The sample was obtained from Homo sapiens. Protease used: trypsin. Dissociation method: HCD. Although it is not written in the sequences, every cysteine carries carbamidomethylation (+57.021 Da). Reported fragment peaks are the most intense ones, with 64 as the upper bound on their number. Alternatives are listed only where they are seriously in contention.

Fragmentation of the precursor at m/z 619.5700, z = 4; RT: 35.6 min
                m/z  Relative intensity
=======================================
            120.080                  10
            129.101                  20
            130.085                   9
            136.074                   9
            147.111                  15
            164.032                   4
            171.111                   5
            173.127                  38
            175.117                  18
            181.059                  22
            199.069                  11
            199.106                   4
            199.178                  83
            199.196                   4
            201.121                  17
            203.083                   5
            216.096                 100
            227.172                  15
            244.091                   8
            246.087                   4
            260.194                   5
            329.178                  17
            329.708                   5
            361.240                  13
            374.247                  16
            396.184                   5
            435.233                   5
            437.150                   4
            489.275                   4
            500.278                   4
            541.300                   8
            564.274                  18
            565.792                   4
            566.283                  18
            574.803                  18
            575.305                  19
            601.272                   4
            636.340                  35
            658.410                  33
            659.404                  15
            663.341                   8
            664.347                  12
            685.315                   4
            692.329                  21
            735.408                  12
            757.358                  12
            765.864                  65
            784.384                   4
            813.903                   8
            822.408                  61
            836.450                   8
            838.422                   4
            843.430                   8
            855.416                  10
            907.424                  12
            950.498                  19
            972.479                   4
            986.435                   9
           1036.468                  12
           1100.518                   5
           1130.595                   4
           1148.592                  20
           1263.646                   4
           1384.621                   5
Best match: LIGDAAKN[Deamidated]QVAMNPTNTVFDAKR
Confidence: 0.25
Other contenders: LIGDAAKNQVAMN[Deamidated]PTNTVFDAKR [0.25]; LIGDAAKNQVAMNPTNTVFDAKR isolated at M+1 [0.20]; LIGDAAKNQ[Deamidated]VAMNPTNTVFDAKR [0.15]
Taxon: Homo sapiens
Neutral mass: 2474.251 Da
Labelled peaks, taking the likeliest candidate: 175.117 -> y1; 374.247 -> y3; 489.275 -> y4; 636.340 -> y5; 735.408 -> y6; 836.450 -> y7; 950.498 -> y8; 1148.592 -> y10; 574.803 -> y10^2; 227.172 -> b2; 541.300 -> b6; 1130.595 -> y10-18; 565.792 -> y10-18^2; 566.283 -> y10-17^2; 199.178 -> a2; 244.091 -> internal GDA; 120.080 -> imm F; 575.305 -> y10^2 iso1